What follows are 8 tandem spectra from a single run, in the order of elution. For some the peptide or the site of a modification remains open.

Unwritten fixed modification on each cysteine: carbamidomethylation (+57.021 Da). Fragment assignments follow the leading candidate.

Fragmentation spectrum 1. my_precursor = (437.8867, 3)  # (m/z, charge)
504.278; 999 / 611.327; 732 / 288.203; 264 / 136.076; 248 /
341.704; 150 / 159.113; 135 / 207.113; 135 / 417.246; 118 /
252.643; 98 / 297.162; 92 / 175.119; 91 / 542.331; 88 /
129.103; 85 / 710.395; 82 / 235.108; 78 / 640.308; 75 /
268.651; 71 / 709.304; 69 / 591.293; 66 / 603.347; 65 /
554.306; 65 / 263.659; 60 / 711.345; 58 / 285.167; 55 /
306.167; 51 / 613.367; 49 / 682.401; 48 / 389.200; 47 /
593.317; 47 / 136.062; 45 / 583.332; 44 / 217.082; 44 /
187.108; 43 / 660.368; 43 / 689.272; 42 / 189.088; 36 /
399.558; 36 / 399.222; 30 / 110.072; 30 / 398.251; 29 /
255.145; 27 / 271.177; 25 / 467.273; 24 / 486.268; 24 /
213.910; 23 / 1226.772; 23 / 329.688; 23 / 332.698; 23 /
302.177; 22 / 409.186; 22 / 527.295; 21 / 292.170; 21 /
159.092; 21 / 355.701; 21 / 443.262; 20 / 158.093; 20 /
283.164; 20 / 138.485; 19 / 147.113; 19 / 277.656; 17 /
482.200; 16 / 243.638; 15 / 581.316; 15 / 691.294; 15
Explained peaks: 175.119 y1+ +R, 288.203 y2+ +I, 417.246 y3+ +E, 504.278 y4+ +S, 252.643 y4++, 603.347 y5+ +V, 302.177 y5++, 660.368 y6+ +G, 285.167 b2+ +RQ, 398.251 b3+ +L, 709.304 b6+ +S[Phospho]SG, 158.093 y1-NH3+, 271.177 y2-NH3+, 486.268 y4-H2O+, 243.638 y4-H2O++, 467.273 b4-H3PO4+, 554.306 b5-H3PO4+, 277.656 b5-H3PO4++, 611.327 b6-H3PO4+, 691.294 b6-H2O+, 306.167 b6-H3PO4++, 710.395 b7-H3PO4+, 355.701 b7-H3PO4++, 159.113 int. VS-CO, 187.108 int. VS, 189.088 int. SE-CO, 217.082 int. SE
Matches:
  RQLS[Phospho]SGVSEIR [high, 85%]
  RQLSS[Phospho]GVSEIR [very low, 10%]
Localization is not certain.
Error: +3.0 ppm
Organism: Homo sapiens
Peptide ends: one end was not made by the enzyme
Stretches of unproven order: R1-Q2, S4-S5

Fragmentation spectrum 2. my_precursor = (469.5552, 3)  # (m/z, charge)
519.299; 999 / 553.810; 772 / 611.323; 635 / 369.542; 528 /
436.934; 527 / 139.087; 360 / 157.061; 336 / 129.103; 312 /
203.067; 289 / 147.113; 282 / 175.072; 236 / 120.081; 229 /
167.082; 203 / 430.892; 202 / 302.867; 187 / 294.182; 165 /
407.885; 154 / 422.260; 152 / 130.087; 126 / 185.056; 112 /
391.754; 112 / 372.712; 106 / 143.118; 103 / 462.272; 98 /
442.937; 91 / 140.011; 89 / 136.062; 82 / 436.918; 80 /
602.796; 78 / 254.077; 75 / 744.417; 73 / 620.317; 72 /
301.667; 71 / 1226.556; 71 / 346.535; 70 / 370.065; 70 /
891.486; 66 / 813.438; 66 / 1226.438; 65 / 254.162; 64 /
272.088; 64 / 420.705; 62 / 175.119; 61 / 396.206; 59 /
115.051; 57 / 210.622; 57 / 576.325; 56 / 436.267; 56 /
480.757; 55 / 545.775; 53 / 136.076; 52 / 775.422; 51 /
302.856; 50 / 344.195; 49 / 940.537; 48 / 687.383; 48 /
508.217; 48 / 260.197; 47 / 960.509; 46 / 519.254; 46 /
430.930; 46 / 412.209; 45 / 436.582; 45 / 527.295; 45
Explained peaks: 147.113 y1+ +K, 294.182 y2+ +F, 462.272 y4+ +PA, 687.383 y6+ +PQ, 344.195 y6++, 940.537 y8+ +PR, 519.299 y9++ +P, 346.535 y9+++, 602.796 y10++ +S[Phospho], 203.067 b2+ +SD, 370.065 b3+ +S[Phospho], 129.103 y1-H2O+, 130.087 y1-NH3+, 553.810 y10-H3PO4++, 611.323 y11-H3PO4++, 185.056 b2-H2O+, 272.088 b3-H3PO4+, 175.072 a2+, 254.162 int. PR, 576.325 int. PPRPQ, 120.081 imm. F
Matches:
  SDS[Phospho]PPRPQPAFK [very high, 99%]
Error: +3.3 ppm
Organism: Homo sapiens
Peptide ends: one end was not made by the enzyme
Stretches of unproven order: S1-D2, P5-R6, P7-Q8, P9-A10

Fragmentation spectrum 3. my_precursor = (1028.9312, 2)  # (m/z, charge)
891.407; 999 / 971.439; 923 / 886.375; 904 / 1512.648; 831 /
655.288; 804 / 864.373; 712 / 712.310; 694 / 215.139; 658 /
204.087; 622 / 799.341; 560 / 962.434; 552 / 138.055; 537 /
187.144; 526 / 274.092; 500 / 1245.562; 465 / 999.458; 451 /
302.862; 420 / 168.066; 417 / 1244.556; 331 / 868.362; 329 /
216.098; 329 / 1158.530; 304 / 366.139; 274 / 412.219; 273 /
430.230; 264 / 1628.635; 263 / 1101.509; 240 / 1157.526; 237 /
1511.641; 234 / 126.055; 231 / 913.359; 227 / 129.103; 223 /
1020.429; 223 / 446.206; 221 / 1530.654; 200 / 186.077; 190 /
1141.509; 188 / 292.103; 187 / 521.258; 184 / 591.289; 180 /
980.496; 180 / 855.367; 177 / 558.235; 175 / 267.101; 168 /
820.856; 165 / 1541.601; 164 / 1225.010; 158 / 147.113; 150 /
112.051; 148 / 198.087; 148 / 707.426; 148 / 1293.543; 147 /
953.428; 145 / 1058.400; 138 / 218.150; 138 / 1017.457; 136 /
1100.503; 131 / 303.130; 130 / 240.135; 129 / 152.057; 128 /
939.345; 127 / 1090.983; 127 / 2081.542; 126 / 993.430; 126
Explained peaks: 267.101 y2+ +TM[Oxidation], 558.235 y5+ +PGH, 655.288 y6+ +P, 712.310 y7+ +G, 799.341 y8+ +S, 886.375 y9+ +S, 999.458 y10+ +L, 1100.503 y11+ +T, 1157.526 y12+ +G, 1244.556 y13+ +S, 215.139 b2+ +TL, 430.230 b4+ +SQ, 1058.400 b10+, 591.289 y6-CH4SO+, 868.362 y9-H2O+, 913.359 y18-NH3++, 412.219 b4-H2O+, 939.345 b9-H2O+, 187.144 a2+, 1158.530 y12+ M+1, 1245.562 y13+ M+1
Matches:
  TLSQS[Phospho]SESGTLSSGPPGHTM[Oxidation] [low, 60%]
  TLSQSS[Phospho]ESGTLSSGPPGHTM[Oxidation] [very low, 35%]
Localization is not certain.
Organism: Homo sapiens

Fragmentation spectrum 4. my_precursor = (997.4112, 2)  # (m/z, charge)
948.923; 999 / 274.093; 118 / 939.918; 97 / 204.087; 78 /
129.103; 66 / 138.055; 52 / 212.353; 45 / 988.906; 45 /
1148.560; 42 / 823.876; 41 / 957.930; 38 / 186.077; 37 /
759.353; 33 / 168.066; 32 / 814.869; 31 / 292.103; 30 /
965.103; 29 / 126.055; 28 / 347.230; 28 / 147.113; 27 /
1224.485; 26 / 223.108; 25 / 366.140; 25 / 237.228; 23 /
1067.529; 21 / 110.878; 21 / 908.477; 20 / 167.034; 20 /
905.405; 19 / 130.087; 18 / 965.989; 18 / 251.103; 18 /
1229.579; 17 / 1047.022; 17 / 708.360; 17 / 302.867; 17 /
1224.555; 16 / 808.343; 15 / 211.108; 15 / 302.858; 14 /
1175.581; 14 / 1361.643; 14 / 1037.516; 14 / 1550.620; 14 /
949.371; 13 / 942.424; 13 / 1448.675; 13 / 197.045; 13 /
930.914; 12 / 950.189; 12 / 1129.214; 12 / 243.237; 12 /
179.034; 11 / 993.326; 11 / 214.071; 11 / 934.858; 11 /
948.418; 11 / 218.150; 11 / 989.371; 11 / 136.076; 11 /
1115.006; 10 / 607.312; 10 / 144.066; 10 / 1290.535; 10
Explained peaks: 147.113 y1+ +K, 347.230 y3+ +SL, 607.312 y5+ +ME, 708.360 y6+ +T, 908.477 y8+ +SL, 1037.516 y9+ +E, 251.103 b2+ +SY, 129.103 y1-H2O+, 130.087 y1-NH3+, 223.108 a2+, 948.418 precursor-H3PO4++, 988.906 precursor-NH3++, 136.076 imm. Y
Matches:
  SYES[Phospho]SGEHESLTMESLK [very low, 35%]
  SYESS[Phospho]GEHESLTMESLK [very low, 30%]
  S[Phospho]YESSGEHESLTMESLK [very low, 20%]
Localization is not certain.

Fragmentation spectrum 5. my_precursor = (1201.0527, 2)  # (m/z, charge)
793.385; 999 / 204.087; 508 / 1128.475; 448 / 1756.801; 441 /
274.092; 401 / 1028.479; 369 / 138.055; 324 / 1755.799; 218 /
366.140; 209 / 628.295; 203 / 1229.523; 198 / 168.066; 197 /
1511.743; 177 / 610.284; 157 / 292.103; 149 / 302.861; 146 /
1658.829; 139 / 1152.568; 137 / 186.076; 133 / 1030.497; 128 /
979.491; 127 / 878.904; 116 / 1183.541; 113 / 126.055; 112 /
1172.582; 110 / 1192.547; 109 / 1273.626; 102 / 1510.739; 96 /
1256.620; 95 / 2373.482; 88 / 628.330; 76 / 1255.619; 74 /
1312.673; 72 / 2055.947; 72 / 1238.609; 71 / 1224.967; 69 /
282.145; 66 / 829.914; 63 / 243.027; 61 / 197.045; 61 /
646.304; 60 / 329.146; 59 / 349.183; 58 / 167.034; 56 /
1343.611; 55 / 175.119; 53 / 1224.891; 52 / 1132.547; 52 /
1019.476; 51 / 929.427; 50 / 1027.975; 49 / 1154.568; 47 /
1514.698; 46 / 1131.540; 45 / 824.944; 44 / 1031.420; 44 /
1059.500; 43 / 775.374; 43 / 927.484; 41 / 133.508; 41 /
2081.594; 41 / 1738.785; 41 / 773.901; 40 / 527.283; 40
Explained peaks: 175.119 y1+ +R, 349.183 y3+ +SS, 793.385 y7+, 1031.420 y9+ +GT[Phospho], 1128.475 y10+ +P, 1229.523 y11+ +T, 1514.698 y14+ +TAI, 1755.799 y17+ +PGS, 1027.975 y20++ +PTT, 646.304 b7+, 1059.500 b12+, 1172.582 b13+ +I, 1273.626 b14+ +T, 775.374 y7-H2O+, 1030.497 y10-H3PO4+, 1131.540 y11-H3PO4+, 1738.785 y17-NH3+, 329.146 b4-H2O+, 628.295 b7-H2O+, 1154.568 b13-H2O+, 1255.619 b14-H2O+, 1510.739 b17-H3PO4+, 1192.547 precursor-NH3++, 282.145 int. PPS, 527.283 int. PGSTAI, 1132.547 y11-H3PO4+ M+1, 1256.620 b14-H2O+ M+1, 1756.801 y17+ M+1
Matches:
  GTSTPTTPGSTAITPGT[Phospho]PPSYSSR [high, 90%]
Error: +2.6 ppm
Organism: Homo sapiens
Peptide ends: one end was not made by the enzyme
Stretches of unproven order: G1-T4, P5-T7, P8-S10, T11-A12, G16-T17, P18-Y21

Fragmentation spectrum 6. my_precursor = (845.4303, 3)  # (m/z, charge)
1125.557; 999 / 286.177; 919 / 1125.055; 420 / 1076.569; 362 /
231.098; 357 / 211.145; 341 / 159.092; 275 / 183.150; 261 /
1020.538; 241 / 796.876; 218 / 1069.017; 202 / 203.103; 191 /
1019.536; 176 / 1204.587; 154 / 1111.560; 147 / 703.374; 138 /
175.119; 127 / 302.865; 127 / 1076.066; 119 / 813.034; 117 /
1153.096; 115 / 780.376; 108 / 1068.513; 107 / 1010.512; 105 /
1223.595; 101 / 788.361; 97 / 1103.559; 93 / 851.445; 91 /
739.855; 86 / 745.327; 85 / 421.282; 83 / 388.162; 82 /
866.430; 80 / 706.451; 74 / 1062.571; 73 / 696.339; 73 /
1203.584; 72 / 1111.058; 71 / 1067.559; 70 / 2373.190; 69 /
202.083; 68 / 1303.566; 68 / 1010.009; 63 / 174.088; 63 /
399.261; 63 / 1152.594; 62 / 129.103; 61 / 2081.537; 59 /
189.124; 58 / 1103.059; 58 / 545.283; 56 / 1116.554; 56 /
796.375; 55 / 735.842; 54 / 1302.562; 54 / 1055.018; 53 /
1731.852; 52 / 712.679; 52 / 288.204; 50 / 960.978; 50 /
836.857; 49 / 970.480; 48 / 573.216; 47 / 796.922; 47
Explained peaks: 189.124 y2+ +LG, 286.177 y3+ +P, 399.261 y4+ +L, 706.451 y7+ +PPL, 1103.059 y19++, 1152.594 y20++ +V, 231.098 b2+ +TE, 1068.513 b18++, 1125.055 b19++ +L, 1076.066 b19-H3PO4++, 203.103 a2+, 421.282 int. PPLL, 1069.017 b18++ M+1, 1103.559 y19++ M+1, 1125.557 b19++ M+1, 1153.096 y20++ M+1
Matches:
  TEVSSSIYFHKPRES[Phospho]PPLLPLG [low, 50%]
  TEVS[Phospho]SSIYFHKPRESPPLLPLG [very low, 15%]
  TEVSS[Phospho]SIYFHKPRESPPLLPLG [very low, 10%]
  TEVSSS[Phospho]IYFHKPRESPPLLPLG [very low, 10%]
Localization is not certain.
Organism: Homo sapiens

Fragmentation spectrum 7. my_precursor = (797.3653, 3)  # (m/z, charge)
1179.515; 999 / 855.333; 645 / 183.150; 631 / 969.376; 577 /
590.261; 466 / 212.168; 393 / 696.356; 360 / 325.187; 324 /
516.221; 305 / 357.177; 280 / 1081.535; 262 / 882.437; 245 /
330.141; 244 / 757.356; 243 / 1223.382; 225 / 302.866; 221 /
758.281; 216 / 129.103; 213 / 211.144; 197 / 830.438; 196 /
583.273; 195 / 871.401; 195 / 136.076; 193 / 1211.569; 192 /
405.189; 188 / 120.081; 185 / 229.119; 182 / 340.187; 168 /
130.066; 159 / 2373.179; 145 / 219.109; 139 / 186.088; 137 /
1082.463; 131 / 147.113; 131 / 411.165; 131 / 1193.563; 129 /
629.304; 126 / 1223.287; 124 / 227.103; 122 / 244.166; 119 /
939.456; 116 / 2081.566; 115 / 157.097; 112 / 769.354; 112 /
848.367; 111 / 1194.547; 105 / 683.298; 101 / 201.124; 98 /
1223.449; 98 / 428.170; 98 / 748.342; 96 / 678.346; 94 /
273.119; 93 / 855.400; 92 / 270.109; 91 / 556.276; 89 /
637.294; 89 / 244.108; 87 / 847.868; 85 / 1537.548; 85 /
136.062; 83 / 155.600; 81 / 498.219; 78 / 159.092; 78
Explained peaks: 147.113 y1+ +K, 244.166 y2+ +P, 411.165 y3+ +S[Phospho], 758.281 y6+ +SME, 855.333 y7+ +P, 428.170 y7++, 969.376 y8+ +N, 1082.463 y9+ +I, 1179.515 y10+ +P, 590.261 y10++, 847.868 y15++, 229.119 b2+ +LD, 357.177 b3+ +Q, 583.273 b5+ +PE, 696.356 b6+ +I, 882.437 b7+ +W, 939.456 b8+ +G, 1211.569 b11+ +SGQ, 129.103 y1-H2O+, 157.097 y3-H3PO4++, 757.356 y7-H3PO4+, 871.401 y8-H3PO4+, 1081.535 y10-H3PO4+, 678.346 b6-H2O+, 1193.563 b11-H2O+, 1194.547 b11-NH3+, 201.124 a2+, 183.150 int. PI-CO, 186.088 int. GQ, 211.144 int. PI, 227.103 int. PE, 244.108 int. WG, 273.119 int. SGQ, 325.187 int. PIN, 330.141 int. GSGQ, 340.187 int. PEI, 159.092 imm. W, 848.367 y15++ M+1
Matches:
  LDQPEIWGSGQPINPSMES[Phospho]PK [very high, 99%]
Error: +3.3 ppm
Organism: Homo sapiens
Peptide ends: one end was not made by the enzyme
Stretches of unproven order: L1-D2, P4-E5, S9-Q11, S16-E18

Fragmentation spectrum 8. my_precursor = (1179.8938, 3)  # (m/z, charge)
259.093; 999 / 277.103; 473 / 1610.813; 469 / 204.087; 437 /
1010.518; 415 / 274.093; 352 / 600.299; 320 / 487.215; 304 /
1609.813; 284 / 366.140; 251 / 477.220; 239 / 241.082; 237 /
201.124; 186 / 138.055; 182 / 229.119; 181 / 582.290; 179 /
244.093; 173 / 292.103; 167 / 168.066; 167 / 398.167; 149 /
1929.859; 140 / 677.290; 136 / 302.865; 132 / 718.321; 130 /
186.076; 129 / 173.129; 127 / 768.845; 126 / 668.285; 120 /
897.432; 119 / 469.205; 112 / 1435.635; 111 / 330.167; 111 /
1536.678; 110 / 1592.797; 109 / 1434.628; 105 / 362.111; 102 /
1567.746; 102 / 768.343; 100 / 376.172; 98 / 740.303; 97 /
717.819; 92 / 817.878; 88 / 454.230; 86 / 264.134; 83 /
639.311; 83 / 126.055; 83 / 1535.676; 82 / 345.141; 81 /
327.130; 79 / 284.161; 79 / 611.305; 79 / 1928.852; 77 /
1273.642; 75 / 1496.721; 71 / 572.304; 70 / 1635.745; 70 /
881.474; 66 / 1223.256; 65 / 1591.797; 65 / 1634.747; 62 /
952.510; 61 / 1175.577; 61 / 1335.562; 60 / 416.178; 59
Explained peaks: 277.103 y2+ +EE, 376.172 y3+ +V, 477.220 y4+ +T, 1567.746 y15+, 1928.852 y18+ +PPS[Phospho], 244.093 b2+ +DQ, 345.141 b3+ +T, 416.178 b4+ +A, 487.215 b5+ +A, 600.299 b6+ +L, 881.474 b9+ +PLA, 952.510 b10+ +A, 1496.721 b15+, 1609.813 b16+ +L, 259.093 y2-H2O+, 327.130 b3-H2O+, 398.167 b4-H2O+, 469.205 b5-H2O+, 582.290 b6-H2O+, 1591.797 b16-H2O+, 572.304 a6+, 330.167 int. TVE, 362.111 int. PPS[Phospho], 611.305 int. PLAAEE, 1592.797 b16-H2O+ M+1, 1610.813 b16+ M+1, 1929.859 y18+ M+1
Matches:
  DQTAALPLAAEETANLPPS[Phospho]PPPSPASEQTVTVEE [low, 40%]
  DQTAALPLAAEETANLPPSPPPS[Phospho]PASEQTVTVEE [very low, 25%]
  DQTAALPLAAEETANLPPSPPPSPAS[Phospho]EQTVTVEE [very low, 15%]
  DQTAALPLAAEETANLPPSPPPSPASEQT[Phospho]VTVEE [very low, 10%]
Localization is not certain.
Organism: Homo sapiens

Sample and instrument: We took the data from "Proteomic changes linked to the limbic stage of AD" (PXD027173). In terms of species, the sample is from Homo sapiens. Sample conditions: material: brain tissue, entorhinal cortex; clinical group: Alzheimer's disease (Braak stage III-IV); extract: Fe(III)-IMAC phosphopeptide enrichment. The proteins had been digested by trypsin. Mass spectrometer Q Exactive HF, fragmentation HCD.